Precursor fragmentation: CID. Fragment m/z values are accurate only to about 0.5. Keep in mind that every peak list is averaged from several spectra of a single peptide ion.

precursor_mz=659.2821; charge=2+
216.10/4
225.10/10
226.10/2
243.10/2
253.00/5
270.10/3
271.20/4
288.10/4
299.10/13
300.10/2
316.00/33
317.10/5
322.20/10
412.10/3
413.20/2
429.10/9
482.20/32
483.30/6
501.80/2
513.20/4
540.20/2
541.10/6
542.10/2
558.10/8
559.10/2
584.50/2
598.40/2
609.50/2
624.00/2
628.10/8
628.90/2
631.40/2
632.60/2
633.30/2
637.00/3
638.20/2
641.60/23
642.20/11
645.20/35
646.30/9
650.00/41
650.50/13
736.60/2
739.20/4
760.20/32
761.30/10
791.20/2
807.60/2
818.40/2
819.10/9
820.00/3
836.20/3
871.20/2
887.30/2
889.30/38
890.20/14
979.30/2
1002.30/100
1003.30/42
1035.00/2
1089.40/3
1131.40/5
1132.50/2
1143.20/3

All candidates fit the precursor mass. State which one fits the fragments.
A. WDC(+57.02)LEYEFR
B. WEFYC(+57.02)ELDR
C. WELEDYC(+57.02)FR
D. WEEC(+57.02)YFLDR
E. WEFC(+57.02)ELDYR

C
The b and y ions that match come to 4 for A, 5 for B, 13 for C, 5 for D and 5 for E.

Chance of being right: 0.99
Annotation:
- 288.10: a2
- 316.00: b2
- 322.20: y2
- 412.10: b3-NH3
- 429.10: b3
- 482.20: y3
- 483.30: y3 isotope
- 501.80: y7 2+
- 540.20: b4-H2O
- 558.10: b4
- 559.10: b4 isotope
- 628.10: y4-NH3
- 628.90: y4-NH3 isotope
- 645.20: y4
- 646.30: y4 isotope
- 650.00: prec-H2O 2+
- 760.20: y5
- 761.30: y5 isotope
- 836.20: b6
- 871.20: y6-H2O
- 889.30: y6
- 890.20: y6 isotope
- 1002.30: y7
- 1003.30: y7 isotope
- 1131.40: y8
- 1132.50: y8 isotope
- 1143.20: b8